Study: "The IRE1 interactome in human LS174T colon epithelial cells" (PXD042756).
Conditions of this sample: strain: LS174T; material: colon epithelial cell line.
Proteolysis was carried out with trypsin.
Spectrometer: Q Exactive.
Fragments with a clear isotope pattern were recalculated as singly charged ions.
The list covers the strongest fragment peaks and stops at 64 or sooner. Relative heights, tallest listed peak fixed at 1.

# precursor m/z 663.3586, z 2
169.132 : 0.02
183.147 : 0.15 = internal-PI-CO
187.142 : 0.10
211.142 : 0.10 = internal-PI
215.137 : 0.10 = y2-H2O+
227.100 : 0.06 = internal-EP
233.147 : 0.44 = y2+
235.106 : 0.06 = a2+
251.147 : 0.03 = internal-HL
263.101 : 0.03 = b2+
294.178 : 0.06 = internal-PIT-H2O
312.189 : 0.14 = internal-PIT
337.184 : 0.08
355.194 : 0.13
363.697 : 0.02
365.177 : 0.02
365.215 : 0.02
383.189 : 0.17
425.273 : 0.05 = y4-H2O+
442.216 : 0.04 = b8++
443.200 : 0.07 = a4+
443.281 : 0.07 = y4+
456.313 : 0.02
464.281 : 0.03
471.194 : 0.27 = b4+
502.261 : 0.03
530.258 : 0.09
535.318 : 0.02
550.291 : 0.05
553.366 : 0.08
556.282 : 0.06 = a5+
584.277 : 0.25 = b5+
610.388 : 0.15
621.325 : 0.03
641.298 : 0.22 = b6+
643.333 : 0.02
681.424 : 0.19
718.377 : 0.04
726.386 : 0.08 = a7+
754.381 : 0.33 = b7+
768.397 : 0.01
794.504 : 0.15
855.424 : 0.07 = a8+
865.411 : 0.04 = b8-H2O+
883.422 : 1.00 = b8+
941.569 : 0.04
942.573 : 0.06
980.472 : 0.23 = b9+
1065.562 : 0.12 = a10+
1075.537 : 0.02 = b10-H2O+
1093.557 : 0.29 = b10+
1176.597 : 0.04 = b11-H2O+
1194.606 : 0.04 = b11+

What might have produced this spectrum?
{"DFAHLGLEPITL": 0.99}